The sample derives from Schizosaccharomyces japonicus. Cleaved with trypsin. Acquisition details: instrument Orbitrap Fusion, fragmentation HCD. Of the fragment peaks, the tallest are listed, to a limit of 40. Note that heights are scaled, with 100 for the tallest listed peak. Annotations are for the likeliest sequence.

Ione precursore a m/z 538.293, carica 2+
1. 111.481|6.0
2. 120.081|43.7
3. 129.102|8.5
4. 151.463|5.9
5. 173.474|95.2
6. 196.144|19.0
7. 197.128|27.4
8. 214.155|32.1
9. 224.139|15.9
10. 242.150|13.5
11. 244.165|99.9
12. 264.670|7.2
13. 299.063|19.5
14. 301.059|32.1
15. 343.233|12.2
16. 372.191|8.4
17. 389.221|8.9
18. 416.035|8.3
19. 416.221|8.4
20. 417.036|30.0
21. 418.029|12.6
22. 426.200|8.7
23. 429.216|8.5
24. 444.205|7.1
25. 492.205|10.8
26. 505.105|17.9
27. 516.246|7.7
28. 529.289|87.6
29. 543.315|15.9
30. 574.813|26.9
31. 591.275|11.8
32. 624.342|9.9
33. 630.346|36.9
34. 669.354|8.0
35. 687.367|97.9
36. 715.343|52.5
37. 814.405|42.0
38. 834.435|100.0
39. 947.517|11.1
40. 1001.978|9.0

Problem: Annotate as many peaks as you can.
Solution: 834.435 is y8, 244.165 is y2, 687.367 is y7, 529.289 is precursor-H2O++, 715.343 is b7-H2O, 120.081 is imm(F), 814.405 is b8-H2O, 630.346 is y6, 214.155 is a2, 197.128 is internal-VP, 224.139 is b2-H2O, 543.315 is y5, 242.150 is b2, 343.233 is y3, 947.517 is y9, 389.221 is b3, 129.102 is y1-H2O, 429.216 is b4-NH3, 372.191 is b3-NH3, 669.354 is y7-H2O, 516.246 is b5-NH3

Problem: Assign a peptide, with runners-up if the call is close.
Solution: QLFGSAEVPK 99%

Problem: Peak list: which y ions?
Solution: y2, y3, y5, y6, y7, y8 and y9.

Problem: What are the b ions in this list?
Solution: b2 and b3.